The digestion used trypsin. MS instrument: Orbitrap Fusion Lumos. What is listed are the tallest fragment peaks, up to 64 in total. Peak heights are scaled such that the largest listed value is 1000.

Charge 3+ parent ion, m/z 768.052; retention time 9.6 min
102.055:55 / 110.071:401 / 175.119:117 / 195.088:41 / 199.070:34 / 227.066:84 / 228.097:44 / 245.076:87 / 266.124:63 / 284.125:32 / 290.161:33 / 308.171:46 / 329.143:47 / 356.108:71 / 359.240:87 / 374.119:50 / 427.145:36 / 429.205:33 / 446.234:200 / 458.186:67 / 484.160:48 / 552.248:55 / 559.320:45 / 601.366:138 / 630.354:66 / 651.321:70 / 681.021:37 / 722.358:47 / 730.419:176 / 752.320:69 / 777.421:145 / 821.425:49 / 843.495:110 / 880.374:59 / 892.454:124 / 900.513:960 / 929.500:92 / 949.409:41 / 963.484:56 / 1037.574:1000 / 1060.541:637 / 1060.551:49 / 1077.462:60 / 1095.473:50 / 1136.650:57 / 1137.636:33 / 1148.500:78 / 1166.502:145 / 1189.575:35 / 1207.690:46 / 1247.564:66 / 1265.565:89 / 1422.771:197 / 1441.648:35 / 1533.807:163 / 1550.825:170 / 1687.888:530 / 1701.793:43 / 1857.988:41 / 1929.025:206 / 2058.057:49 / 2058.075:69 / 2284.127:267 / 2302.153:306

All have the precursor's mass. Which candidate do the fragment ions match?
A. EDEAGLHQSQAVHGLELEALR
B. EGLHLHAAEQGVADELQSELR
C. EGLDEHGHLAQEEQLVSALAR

Which one? A, EDEAGLHQSQAVHGLELEALR. A count of matched b and y ions gives 23 for A, 2 for B and 2 for C.

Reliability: 0.99
Fragment matches: 102.055 (a1), 110.071 (immonium H), 175.119 (y1), 195.088 (int. HG), 227.066 (b2-H2O), 245.076 (b2), 266.124 (int. HQ), 308.171 (int. GLH), 356.108 (b3-H2O), 359.240 (y3), 374.119 (b3), 427.145 (b4-H2O), 601.366 (y5), 752.320 (b7), 843.495 (y7), 880.374 (b8), 900.513 (y8), 929.500 (y17²⁺), 949.409 (b9-H2O), 1037.574 (y9), 1077.462 (b10-H2O), 1095.473 (b10), 1136.650 (y10), 1148.500 (b11-H2O), 1166.502 (b11), 1207.690 (y11), 1247.564 (b12-H2O), 1265.565 (b12), 1422.771 (y13), 1441.648 (b14-H2O), 1533.807 (y14-NH3), 1550.825 (y14), 1687.888 (y15), 1701.793 (b16), 1857.988 (y17), 1929.025 (y18), 2058.075 (y19), 2302.153 (p)